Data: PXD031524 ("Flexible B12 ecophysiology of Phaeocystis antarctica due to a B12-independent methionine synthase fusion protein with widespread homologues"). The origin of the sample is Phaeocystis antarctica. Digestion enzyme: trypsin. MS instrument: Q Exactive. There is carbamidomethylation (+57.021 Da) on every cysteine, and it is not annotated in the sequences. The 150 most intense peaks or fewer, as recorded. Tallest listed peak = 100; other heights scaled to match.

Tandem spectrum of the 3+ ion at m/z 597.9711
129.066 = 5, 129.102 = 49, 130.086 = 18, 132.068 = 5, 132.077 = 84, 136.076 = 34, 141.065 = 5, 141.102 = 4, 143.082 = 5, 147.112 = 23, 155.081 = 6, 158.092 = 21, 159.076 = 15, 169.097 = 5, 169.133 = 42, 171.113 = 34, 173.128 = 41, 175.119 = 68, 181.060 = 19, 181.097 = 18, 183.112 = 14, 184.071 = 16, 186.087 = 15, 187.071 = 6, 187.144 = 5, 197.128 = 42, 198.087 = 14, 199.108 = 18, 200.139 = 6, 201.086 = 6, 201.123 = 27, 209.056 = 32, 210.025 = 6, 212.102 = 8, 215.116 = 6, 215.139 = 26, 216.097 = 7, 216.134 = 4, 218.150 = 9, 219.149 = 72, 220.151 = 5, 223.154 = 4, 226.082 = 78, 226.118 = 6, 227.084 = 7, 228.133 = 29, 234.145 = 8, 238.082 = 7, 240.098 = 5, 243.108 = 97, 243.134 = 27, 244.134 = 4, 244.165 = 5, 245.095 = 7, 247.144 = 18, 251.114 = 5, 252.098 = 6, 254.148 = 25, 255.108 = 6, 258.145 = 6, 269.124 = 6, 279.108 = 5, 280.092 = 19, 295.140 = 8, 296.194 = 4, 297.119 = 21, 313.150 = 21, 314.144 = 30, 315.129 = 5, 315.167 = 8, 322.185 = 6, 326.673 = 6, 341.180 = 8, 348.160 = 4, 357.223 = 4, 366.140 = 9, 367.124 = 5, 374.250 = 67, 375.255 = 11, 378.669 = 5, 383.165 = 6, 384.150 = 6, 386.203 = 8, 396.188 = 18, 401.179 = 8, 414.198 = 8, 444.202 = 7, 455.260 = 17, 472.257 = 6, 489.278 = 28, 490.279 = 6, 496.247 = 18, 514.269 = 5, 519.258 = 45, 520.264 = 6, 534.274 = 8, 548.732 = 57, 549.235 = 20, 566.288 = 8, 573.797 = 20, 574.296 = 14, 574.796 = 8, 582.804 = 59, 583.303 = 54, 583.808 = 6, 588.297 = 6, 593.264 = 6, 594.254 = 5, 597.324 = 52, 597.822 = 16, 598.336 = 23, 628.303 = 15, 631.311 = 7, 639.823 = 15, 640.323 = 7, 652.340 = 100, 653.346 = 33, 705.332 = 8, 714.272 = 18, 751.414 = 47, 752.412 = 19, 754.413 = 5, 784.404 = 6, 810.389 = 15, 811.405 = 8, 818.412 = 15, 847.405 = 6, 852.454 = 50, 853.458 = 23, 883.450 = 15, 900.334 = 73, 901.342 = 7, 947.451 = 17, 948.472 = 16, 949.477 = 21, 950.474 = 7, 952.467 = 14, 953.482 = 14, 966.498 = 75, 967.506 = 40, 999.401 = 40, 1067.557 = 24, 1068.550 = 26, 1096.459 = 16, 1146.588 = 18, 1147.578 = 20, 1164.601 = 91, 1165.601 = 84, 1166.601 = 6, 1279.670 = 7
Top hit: NQASLNPTNTVYDAKR
Conf.: high, 99%
Modifications: none
Calculated mass: 1790.8911 Da
Error: +0.2 ppm
Intensity explained: 55%
Bond coverage: 13 of 15
Protein match: Uncharacterized protein (PANT1444_LOCUS8548, A0A7S0EII7)
Organism: Phaeocystis antarctica
Neutral mass: 1790.891 Da
Order taken from the database: N1-Q2, A14-K15
Annotated peaks:
175.119,y1+
374.250,y3+
489.278,y4+
652.340,y5+
326.673,y5++
751.414,y6+
852.454,y7+
966.498,y8+
534.274,y9++
1164.601,y10+
582.804,y10++
639.823,y11++
243.108,b2+
314.144,b3+
401.179,b4+
628.303,b6+
158.092,y1-NH3+
357.223,y3-NH3+
949.477,y8-NH3+
1146.588,y10-H2O+
1147.578,y10-NH3+
573.797,y10-H2O++
631.311,y11-NH3++
226.082,b2-NH3+
297.119,b3-NH3+
383.165,b4-H2O+
384.150,b4-NH3+
496.247,b5-H2O+
215.116,a2+
141.065,int(AS-H2O)
159.076,int(AS)
171.113,int(PT-CO)
173.128,int(SL-CO)
181.097,int(PT-H2O)
183.112,int(SL-H2O)
187.071,int(DA)
198.087,int(TN-H2O)
199.108,int(PT)
200.139,int(AK)
201.123,int(SL)
212.102,int(NP)
216.097,int(TN)
228.133,int(LN)
295.140,int(NPT-H2O)
313.150,int(NPT)
315.167,int(SLN)
386.203,int(ASLN)
414.198,int(PTNT)
136.076,immonium Y
227.084,b2-NH3+ M+1
375.255,y3+ M+1
490.279,y4+ M+1
574.296,y10-H2O++ M+1
574.796,y10-H2O++ M+2
583.303,y10++ M+1
583.808,y10++ M+2
640.323,y11++ M+1
653.346,y5+ M+1
752.412,y6+ M+1
853.458,y7+ M+1
950.474,y8-NH3+ M+1
967.506,y8+ M+1
1165.601,y10+ M+1
1166.601,y10+ M+2